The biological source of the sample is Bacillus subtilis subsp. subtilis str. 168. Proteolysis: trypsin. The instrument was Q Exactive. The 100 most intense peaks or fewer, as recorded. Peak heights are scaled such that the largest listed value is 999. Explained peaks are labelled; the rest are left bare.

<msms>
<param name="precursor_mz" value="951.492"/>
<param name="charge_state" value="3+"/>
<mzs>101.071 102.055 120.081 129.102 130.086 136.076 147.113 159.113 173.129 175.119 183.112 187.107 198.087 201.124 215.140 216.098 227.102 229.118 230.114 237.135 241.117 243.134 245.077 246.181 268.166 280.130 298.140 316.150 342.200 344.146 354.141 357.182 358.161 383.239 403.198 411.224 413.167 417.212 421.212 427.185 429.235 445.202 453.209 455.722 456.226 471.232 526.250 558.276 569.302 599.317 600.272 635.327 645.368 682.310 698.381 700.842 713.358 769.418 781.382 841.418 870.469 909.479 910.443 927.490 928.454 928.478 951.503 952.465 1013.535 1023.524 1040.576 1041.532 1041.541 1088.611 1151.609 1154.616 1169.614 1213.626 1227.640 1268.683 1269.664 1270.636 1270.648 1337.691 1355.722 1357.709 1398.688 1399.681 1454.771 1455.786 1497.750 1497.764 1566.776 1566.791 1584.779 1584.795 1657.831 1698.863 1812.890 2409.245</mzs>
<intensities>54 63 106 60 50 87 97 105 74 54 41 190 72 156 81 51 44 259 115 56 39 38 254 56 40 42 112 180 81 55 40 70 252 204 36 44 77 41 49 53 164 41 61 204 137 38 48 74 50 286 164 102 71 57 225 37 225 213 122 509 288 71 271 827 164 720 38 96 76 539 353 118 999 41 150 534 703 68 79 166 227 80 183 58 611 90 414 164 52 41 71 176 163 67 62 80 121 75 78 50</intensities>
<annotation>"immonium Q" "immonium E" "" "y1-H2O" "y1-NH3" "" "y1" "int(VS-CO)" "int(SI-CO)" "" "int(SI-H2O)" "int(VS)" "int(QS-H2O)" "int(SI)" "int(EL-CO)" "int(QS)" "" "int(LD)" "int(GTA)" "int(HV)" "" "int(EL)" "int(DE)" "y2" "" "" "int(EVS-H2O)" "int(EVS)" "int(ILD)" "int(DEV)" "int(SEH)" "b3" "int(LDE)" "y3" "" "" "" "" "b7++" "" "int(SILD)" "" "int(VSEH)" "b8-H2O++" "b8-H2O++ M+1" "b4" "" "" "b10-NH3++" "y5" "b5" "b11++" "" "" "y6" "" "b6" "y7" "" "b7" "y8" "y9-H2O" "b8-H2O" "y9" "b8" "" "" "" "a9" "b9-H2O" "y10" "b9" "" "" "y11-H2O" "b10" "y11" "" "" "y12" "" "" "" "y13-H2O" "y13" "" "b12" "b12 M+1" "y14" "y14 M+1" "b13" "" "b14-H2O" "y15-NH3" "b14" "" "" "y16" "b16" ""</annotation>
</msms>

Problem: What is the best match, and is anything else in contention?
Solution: RAENELQSILDEVSVEIGTAVSEHVK 0.99

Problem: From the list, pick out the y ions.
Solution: y1, y2, y3, y5, y6, y7, y8, y9, y10, y11, y12, y13, y14 and y16.

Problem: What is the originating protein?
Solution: Regulatory protein YlbF (ylbF, O34412), residues 95 to 120.